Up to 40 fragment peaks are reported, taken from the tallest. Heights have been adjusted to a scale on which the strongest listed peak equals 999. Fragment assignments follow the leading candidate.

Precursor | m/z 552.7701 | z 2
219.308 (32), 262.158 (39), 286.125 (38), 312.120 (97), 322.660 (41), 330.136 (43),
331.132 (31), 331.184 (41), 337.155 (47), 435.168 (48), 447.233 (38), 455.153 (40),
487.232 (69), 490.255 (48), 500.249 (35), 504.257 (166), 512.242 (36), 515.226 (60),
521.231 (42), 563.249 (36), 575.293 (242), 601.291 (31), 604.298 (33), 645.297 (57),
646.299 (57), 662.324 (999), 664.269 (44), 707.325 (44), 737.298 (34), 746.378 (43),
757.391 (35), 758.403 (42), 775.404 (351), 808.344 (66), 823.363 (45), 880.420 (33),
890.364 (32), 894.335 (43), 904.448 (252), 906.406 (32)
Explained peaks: 504.257 [y4]; 575.293 [y5 +A]; 662.324 [y6 +S]; 775.404 [y7 +L]; 904.448 [y8 +E]; 330.136 [b3 +EAE]; 601.291 [b6 +LSA]; 487.232 [y4-NH3]; 645.297 [y6-NH3]; 322.660 [y6-H2O++]; 757.391 [y7-H2O]; 312.120 [b3-H2O]; 512.242 [b5-H2O]
Peptide matches:
1. EAELSANQSR 99%
Modifications: none | Explained intensity: 68% | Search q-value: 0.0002 | Observed mass: 1103.526 Da | Order not fixed by the main ion series: E1-A2, N7-R10

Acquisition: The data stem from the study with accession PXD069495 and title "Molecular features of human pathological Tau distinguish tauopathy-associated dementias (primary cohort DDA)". Sample species: Homo sapiens. The sample: material: cerebral cortex; clinical group: Alzheimer disease; extract: sarkosyl-insoluble fraction. Peptides were produced with trypsin as the protease. Data acquired on timsTOF Pro.